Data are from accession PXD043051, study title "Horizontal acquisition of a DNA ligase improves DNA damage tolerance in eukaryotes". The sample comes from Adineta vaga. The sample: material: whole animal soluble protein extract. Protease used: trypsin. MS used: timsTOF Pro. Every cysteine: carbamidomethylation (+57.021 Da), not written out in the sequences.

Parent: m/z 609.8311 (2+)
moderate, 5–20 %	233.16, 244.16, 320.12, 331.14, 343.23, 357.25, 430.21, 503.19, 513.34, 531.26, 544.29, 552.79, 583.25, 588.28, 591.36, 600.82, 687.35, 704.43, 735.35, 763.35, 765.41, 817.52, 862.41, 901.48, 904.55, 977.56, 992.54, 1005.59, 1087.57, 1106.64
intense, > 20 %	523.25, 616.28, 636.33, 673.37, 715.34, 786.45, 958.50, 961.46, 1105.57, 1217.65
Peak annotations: 233.16 -> a2+, 244.16 -> y2+, 320.12 -> int. FGD, 331.14 -> int. LCG, 343.23 -> y3+, 430.21 -> int. CGLV, 513.34 -> y5+, 600.82 -> precursor-H2O++, 673.37 -> y6+, 735.35 -> a7+, 763.35 -> b7+, 786.45 -> y7+, 901.48 -> y8+, 958.50 -> y9+, 1087.57 -> y10-H2O+, 1105.57 -> y10+
Peptide call: LFGDLCGLVPK (99%)
Mods: only the fixed ones; Share of listed intensity explained: 47%; Bond coverage: 9 of 10; Residues the ladder does not order: P10-K11